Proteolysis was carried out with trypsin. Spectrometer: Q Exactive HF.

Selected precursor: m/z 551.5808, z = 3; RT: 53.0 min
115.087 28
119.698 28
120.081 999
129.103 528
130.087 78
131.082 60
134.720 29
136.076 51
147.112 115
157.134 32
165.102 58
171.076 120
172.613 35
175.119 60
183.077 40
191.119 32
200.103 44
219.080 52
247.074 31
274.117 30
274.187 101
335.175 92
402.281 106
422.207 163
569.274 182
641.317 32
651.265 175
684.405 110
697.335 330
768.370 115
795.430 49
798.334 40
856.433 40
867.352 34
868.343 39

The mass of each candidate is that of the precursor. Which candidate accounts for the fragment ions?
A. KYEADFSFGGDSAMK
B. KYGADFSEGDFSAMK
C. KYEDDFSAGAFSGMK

Option C. Looking at matched b and y ions, we get 1 for A, 1 for B and 8 for C.

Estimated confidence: very high, 99%
Ions assigned:
- immonium F, 120.081
- y1-H2O, 129.103
- y1-NH3, 130.087
- immonium Y, 136.076
- y1, 147.112
- internal-AGA, 200.103
- y3, 335.175
- y4, 422.207
- y5, 569.274
- b5, 651.265
- y7, 697.335
- y8, 768.370
- b6, 798.334
- b7-H2O, 867.352
- b7-NH3, 868.343